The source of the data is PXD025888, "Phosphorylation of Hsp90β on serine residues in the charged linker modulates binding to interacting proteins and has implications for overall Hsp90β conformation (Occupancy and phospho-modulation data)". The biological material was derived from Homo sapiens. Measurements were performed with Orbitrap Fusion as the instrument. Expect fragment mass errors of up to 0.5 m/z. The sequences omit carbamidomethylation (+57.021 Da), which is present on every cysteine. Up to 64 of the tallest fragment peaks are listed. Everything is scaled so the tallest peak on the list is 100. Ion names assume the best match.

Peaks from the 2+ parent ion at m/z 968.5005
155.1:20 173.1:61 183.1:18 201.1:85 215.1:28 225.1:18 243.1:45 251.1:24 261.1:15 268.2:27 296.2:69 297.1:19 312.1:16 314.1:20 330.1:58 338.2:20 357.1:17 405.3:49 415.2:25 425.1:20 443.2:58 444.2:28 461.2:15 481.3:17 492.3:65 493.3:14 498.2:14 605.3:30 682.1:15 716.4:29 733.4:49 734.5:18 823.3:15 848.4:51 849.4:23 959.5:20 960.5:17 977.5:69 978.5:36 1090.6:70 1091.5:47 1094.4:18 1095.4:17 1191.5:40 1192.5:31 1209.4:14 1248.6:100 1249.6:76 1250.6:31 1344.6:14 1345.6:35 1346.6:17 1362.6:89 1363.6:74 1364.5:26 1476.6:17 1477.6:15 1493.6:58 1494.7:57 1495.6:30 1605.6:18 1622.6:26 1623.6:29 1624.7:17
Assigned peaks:
ion	m/z
y1	155.1
y2	268.2
y3	405.3
y4	492.3
y5	605.3
y6	733.4
y7	848.4
y8	977.5
y9	1090.6
y10	1191.5
y11	1248.6
y12	1362.6
y12(2+)	682.1
y13	1493.6
y14	1622.6
b2	201.1
b3	314.1
b4	443.2
y2-17	251.1
y6-17	716.4
y12-18	1344.6
y12-17	1345.6
y13-17	1476.6
y14-17	1605.6
b2-18	183.1
b3-18	296.2
b4-18	425.1
a2	173.1
a4	415.2
y4 13C	493.3
y6 13C	734.5
y7 13C	849.4
y8 13C	978.5
y9 13C	1091.5
y10 13C	1192.5
y11 13C	1249.6
y12-17 13C	1346.6
y12 13C	1363.6
y13-17 13C	1477.6
y13 13C	1494.7
y14 13C	1623.6
Suggested sequence: ISIEMNGTLEDQLSHLK(+8)
How sure: 0.99
Elemental formula: C76[13C]6H138N20[15N]2O29S | Intensity explained: 77% | Organism: Homo sapiens | Measured neutral mass: 1934.986 Da | Order not fixed by the main ion series: I1-S2